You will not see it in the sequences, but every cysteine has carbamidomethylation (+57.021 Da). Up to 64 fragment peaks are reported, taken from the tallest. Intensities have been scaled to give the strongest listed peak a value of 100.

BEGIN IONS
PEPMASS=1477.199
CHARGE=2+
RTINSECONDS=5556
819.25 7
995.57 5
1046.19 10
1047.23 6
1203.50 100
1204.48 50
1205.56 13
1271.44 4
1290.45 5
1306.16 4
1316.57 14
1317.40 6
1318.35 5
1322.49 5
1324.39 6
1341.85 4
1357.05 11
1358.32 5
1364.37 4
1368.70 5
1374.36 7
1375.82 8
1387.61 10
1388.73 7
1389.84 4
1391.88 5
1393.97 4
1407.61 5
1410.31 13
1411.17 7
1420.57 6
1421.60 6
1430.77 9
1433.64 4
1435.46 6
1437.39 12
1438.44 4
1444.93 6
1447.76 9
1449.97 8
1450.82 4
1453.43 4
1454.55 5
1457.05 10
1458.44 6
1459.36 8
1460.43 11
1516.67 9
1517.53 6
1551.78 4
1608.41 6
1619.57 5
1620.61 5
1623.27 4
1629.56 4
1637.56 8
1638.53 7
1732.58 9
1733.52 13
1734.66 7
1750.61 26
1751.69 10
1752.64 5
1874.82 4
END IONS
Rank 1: SIEELDCSFNEIEALPSSIGQLTNMR (90%)
Mods: only the fixed ones
Elemental formula: C124H201N33O46S2
Monoisotopic mass: 2952.3845 Da
Matched intensity: 52%
Backbone bonds with an ion: 6 of 25
Observed mass: 2952.383 Da
Ion assignments:
  1203.50 y(11)
  1204.48 y(11) iso1
  1316.57 y(12)
  1317.40 y(12) iso1
  1324.39 b(11)
  1387.61 y(13)
  1388.73 y(13) iso1
  1420.57 b(12)-NH3
  1421.60 b(12)-NH3 iso1
  1433.64 y(25)²⁺
  1437.39 b(12)
  1438.44 b(12) iso1
  1516.67 y(14)
  1517.53 y(14) iso1
  1619.57 b(14)-H2O
  1637.56 b(14)
  1638.53 b(14) iso1
  1732.58 b(15)-H2O
  1750.61 b(15)
  1751.69 b(15) iso1

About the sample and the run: Digest: trypsin. Precursor fragmentation: CID. Low-resolution MS/MS; allow 0.5 m/z on fragment masses.